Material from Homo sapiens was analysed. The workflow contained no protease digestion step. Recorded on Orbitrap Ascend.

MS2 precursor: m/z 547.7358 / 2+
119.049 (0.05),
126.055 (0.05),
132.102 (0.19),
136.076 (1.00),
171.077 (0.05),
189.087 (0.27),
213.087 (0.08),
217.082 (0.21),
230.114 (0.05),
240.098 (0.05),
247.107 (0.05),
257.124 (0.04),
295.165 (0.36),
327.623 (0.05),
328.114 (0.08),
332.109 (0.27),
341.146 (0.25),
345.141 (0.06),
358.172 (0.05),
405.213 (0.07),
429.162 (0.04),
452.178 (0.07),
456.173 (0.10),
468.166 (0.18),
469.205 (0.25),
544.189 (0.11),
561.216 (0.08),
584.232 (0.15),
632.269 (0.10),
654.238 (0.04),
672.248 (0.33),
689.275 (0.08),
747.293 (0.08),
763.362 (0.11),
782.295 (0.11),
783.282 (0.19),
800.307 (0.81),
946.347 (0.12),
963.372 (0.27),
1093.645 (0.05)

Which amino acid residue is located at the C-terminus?
L/I, that is, leucine or isoleucine.

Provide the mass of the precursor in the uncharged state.
Subtract 1.00728 from the m/z and multiply the result by 2: 1093.457 Da.

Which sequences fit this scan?
#1 SEDPDQQYL: confident, 99%

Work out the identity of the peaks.
mz,ion
136.076,Imm-Y
800.307,b7
295.165,y2
672.248,b6
189.087,a2
963.372,b8
332.109,b3
469.205,internal-PDQQ
341.146,internal-PDQ
217.082,b2
132.102,y1
783.282,b7-NH3
946.347,b8-NH3
782.295,b7-H2O
544.189,b5
763.362,y6
456.173,internal-DPDQ
632.269,internal-PDQQY
213.087,internal-DP
328.114,internal-DPD
405.213,y3-H2O
257.124,internal-QQ
429.162,b4
654.238,b6-H2O